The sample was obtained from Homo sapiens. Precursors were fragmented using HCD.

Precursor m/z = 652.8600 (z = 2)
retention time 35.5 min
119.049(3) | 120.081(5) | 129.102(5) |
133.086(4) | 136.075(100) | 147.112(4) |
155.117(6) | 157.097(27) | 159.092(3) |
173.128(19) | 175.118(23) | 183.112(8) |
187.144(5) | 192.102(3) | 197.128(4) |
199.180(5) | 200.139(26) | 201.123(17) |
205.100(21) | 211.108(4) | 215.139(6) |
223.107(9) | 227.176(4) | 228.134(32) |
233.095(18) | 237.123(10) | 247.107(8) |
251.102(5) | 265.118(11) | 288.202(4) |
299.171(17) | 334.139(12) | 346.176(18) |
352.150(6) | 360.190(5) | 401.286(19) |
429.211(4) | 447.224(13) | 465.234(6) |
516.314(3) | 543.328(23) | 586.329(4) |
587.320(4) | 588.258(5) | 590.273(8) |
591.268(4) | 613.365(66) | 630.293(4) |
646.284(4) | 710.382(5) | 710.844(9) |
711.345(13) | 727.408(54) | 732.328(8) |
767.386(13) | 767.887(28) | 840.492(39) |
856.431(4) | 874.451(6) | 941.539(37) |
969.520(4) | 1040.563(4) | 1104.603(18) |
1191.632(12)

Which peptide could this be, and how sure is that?
  LSYTLNPDLIR, probability 90%

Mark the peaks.
175.118 = y1, 288.202 = y2, 401.286 = y3, 516.314 = y4, 613.365 = y5, 727.408 = y6, 840.492 = y7, 941.539 = y8, 1104.603 = y9, 1191.632 = y10, 201.123 = b2, 465.234 = b4, 710.382 = y6-NH3, 587.320 = y10-H2O 2+, 183.112 = b2-H2O, 346.176 = b3-H2O, 447.224 = b4-H2O, 173.128 = a2, 187.144 = internal TL-CO, 197.128 = internal TL-H2O, 199.180 = internal LI-CO, 200.139 = internal LN-CO, 215.139 = internal TL, 223.107 = internal SY-CO, 227.176 = internal LI, 228.134 = internal LN, 237.123 = internal YT-CO, 247.107 = internal YT-H2O, 251.102 = internal SY, 265.118 = internal YT, 334.139 = internal SYT-H2O, 352.150 = internal SYT, 136.075 = imm(Y)

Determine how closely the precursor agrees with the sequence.
Computed m/z 652.8641, giving -6.2 ppm error.

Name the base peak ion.
m/z 136.075 is imm(Y): the immonium ion of tyrosine.